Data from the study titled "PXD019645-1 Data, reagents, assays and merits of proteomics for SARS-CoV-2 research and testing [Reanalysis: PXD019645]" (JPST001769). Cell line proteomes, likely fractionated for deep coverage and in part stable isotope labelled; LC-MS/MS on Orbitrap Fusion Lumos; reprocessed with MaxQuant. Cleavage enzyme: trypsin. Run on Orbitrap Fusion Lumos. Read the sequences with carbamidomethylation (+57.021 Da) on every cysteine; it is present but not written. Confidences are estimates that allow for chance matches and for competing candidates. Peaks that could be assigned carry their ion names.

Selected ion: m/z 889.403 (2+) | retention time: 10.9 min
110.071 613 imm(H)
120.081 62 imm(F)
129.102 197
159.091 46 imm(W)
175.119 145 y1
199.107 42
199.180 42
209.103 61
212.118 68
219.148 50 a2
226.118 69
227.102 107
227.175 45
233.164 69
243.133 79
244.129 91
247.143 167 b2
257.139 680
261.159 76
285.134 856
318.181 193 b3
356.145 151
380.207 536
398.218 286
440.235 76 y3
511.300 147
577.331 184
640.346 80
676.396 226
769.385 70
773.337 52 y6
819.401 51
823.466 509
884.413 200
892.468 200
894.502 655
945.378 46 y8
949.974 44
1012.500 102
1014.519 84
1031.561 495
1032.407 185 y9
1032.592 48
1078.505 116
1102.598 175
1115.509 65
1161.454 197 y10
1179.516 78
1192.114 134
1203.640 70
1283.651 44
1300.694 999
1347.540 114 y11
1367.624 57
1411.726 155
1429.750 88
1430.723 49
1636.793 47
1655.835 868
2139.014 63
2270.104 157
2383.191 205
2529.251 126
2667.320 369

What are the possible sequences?
VFALWESGDMSDQHR
Confidence: high

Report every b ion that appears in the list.
b2 and b3.

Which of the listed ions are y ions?
y1, y3, y6, y8, y9, y10 and y11.

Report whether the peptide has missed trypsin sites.
None present.